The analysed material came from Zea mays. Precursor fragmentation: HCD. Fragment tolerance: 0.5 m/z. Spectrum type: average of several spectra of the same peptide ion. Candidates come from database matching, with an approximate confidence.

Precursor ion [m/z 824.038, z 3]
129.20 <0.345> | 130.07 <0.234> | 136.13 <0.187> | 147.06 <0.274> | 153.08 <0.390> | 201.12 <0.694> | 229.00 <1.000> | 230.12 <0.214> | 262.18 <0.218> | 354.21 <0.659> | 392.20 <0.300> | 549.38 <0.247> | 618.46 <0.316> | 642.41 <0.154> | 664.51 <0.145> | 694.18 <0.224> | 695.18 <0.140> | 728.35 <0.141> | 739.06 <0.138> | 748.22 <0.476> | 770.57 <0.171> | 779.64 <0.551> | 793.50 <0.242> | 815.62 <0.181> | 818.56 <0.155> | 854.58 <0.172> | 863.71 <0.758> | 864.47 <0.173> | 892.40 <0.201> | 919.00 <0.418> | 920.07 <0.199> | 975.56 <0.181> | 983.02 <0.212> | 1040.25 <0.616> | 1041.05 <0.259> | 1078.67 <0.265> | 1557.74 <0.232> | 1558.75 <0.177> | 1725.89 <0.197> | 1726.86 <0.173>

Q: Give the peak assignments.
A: 147.06 = y1 +K | 262.18 = y2 +D | 549.38 = y4 +TW | 664.51 = y5 +D | 793.50 = y6 +E | 892.40 = y7 +V | 1078.67 = y9 +GE | 1557.74 = y14 | 779.64 = y14(2+) | 1725.89 = y16 +PA | 863.71 = y16(2+) | 1040.25 = y19(2+) +PQQ | 748.22 = y20(3+) +Y | 229.00 = b2 +PM | 392.20 = b3 +Y | 129.20 = y1-H2O | 770.57 = y14-H2O(2+) | 854.58 = y16-H2O(2+) | 728.35 = b6-NH3 | 201.12 = a2 | 136.13 = imm(Y) | 1558.75 = y14 13C | 1726.86 = y16 13C

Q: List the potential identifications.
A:
1. PMYPQQPAPTSGHGEVEDTWDK (99%)

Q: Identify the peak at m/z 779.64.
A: The peak at m/z 779.64 comes from y14(2+), that is, the last 14 residues (PTSGHGEVEDTWDK), charge 2+.

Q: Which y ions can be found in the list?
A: y1, y2, y4, y5, y6, y7, y9, y14, y16, y19 and y20.

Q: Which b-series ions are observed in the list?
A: b2 and b3.